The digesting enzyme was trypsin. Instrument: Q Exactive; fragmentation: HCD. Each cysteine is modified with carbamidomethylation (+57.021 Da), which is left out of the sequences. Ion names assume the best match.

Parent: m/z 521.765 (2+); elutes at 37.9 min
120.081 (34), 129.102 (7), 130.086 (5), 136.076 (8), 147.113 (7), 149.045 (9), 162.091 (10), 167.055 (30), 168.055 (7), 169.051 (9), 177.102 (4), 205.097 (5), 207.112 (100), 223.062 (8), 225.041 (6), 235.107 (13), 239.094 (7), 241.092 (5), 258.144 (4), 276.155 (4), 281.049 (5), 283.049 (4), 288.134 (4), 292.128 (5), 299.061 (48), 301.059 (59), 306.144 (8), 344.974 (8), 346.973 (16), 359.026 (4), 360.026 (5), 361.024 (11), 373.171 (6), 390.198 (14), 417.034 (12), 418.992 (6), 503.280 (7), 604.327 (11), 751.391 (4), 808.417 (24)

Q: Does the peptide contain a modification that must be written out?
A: No.

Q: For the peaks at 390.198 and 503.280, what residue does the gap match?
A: Peak-to-peak difference 113.082; matches leucine or isoleucine (L/I), residue mass 113.084.

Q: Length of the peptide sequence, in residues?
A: Length: 9 residues.

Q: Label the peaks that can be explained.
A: imm F (120.081), y1-H2O (129.102), y1-NH3 (130.086), y1 (147.113), int(FG-CO) (177.102), int(FG) (205.097), a2 (207.112), b2 (235.107), y2-H2O (258.144), y2 (276.155), int(GFT-H2O) (288.134), b3 (292.128), int(GFT) (306.144), y3-NH3 (373.171), y3 (390.198), y4 (503.280), y5 (604.327), y6 (751.391), y7 (808.417)

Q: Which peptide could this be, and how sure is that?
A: SFGFTLNEK
Confidence: 0.99
Other possibilities: none

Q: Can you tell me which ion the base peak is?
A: Assignment for m/z 207.112: a2, i.e. the first 2 residues (SF), charge 1+, minus CO.